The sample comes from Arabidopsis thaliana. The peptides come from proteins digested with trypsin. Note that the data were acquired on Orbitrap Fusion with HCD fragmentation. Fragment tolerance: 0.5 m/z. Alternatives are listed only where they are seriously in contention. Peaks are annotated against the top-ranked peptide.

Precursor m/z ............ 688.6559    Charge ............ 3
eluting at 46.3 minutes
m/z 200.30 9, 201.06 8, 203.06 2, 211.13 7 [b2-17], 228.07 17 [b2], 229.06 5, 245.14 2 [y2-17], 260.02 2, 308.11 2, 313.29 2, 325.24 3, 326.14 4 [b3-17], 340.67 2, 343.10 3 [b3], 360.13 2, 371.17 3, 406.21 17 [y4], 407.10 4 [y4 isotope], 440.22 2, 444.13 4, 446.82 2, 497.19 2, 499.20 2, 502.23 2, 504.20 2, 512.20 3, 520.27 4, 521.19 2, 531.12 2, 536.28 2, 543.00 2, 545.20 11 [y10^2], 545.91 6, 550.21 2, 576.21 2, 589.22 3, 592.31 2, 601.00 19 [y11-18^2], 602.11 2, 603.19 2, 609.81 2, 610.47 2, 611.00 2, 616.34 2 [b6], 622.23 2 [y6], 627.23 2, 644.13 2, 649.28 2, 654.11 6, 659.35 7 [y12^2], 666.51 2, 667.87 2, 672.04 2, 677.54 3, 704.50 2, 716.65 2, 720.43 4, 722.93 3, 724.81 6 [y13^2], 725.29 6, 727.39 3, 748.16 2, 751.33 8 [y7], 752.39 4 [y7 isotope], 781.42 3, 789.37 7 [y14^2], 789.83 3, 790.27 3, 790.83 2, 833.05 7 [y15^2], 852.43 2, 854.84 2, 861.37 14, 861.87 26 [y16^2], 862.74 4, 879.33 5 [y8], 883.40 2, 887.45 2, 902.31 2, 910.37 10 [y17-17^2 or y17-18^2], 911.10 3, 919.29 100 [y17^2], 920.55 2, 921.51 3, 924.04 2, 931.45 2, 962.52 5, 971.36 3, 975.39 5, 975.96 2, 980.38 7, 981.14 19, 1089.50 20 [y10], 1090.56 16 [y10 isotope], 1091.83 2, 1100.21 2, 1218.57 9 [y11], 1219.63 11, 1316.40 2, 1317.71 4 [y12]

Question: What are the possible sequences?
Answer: NLDGSEMVEPLKETDGSSR
Match probability: 99%
Next best: none

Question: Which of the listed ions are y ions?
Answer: y4, y6, y7, y8, y10, y11, y12, y13, y14, y15, y16 and y17.

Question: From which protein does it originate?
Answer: (thale cress) hypothetical protein (AT9943_LOCUS370, A0A7G2DNI8), residues 407 to 425; the same sequence is also encoded elsewhere (other genes: 11).

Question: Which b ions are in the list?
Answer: b2, b3 and b6.